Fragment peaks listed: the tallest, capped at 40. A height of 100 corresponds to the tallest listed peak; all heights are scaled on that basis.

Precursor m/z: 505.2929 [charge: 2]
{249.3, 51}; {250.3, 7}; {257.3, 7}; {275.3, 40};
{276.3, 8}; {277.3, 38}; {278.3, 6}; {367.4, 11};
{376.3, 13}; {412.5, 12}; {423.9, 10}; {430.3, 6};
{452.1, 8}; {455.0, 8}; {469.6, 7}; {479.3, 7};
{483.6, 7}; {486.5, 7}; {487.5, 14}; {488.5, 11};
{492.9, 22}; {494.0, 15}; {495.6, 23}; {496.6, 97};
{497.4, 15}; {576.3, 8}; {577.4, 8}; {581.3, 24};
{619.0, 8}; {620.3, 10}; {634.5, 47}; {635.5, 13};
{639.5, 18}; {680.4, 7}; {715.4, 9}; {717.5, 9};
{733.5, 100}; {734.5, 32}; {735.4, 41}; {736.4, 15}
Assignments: 275.3 [y2 +KK], 634.5 [y5 +MID], 733.5 [y6 +V], 367.4 [y6++], 423.9 [y7++ +L], 277.3 [b2 +YL], 376.3 [b3 +V], 620.3 [b5 +MI], 735.4 [b6 +D], 257.3 [y2-H2O], 486.5 [y4-NH3], 717.5 [b6-H2O], 249.3 [a2], 479.3 [a4], 496.6 [precursor-H2O++], 635.5 [y5 13C], 734.5 [y6 13C], 736.4 [b6 13C]
Ranked matches:
1) YLVMIDKK, 98%
Molecular formula: C47H80N10O12S | Precursor mass error: +3.4 ppm | Bonds covered: 5 of 7 | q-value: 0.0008 | Residues whose order the peaks leave open: M4-I5

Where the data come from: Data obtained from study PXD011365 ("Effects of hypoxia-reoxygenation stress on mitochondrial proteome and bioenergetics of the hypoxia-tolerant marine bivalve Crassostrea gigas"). This sample is of Magallana gigas origin. Protease for the digest: trypsin. Fragment masses are of low resolution, good to about 0.5 m/z.